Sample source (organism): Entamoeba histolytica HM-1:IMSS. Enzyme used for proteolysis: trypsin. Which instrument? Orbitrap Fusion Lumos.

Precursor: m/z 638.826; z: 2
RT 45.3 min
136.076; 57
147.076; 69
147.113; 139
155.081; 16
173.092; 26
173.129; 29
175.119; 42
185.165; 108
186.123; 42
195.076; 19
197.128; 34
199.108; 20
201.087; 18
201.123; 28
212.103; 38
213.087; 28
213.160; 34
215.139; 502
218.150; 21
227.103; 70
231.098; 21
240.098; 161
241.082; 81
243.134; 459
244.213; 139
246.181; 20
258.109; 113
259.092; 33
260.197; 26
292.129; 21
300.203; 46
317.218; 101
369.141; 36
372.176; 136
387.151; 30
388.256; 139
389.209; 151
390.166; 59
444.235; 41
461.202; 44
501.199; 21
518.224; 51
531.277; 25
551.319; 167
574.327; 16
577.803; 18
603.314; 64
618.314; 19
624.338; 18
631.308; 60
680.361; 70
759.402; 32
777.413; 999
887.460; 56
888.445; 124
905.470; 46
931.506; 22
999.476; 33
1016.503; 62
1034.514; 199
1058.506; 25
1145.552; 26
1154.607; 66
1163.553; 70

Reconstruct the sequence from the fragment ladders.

The precursor at m/z 638.826 with charge 2+ has a neutral mass of 1275.637 Da.

y-ion ladder, read starting at the C-terminus, from H2O plus a proton (19.018):
y1 147.113: +128.095 = K
y2 260.197: +113.084 = L/I
y3 317.218: +57.021 = G
y4 388.256: +71.038 = A
y5 551.319: +163.063 = Y
y6 680.361: +129.042 = E
y7 777.413: +97.052 = P
y8 905.470: +128.057 = Q
y9 1034.514: +129.044 = E
y10 1163.553: +129.039 = E
Subtracting the last y ion from MH+: 113.09 = L/I

Beginning at a proton (1.007), read the b ions from the N-terminus:
b2 243.134: +242.127 = a gap consistent with E + L/I, or K + N
b3 372.176: +129.042 = E

Match = LEEQPEYAGLK, mass (calc.) = 1275.635 Da. The mass differences alone cannot distinguish L from I.

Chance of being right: 0.99
Explained peaks: {"imm. Y": 136.08, "y1+": 147.11, "int. PE-CO": 199.11, "a2+": 215.14, "int. PE": 227.10, "int. EE-CO": 231.10, "int. EQ-H2O": 240.10, "int. EE-H2O": 241.08, "b2+": 243.13, "int. EQ": 258.11, "int. EE": 259.09, "y2+": 260.20, "int. YAG": 292.13, "y3+": 317.22, "int. EEQ-H2O": 369.14, "b3+": 372.18, "int. EEQ": 387.15, "y4+": 388.26, "y7++": 389.21, "int. PEY": 390.17, "y8-H2O++": 444.24, "int. PEYA": 461.20, "int. QPEY": 518.22, "y5+": 551.32, "int. PEYAGL": 631.31, "y6+": 680.36, "y7-H2O+": 759.40, "y7+": 777.41, "y8-H2O+": 887.46, "y8-NH3+": 888.45, "y8+": 905.47, "y9-H2O+": 1016.50, "y9+": 1034.51, "y10-H2O+": 1145.55, "y10+": 1163.55}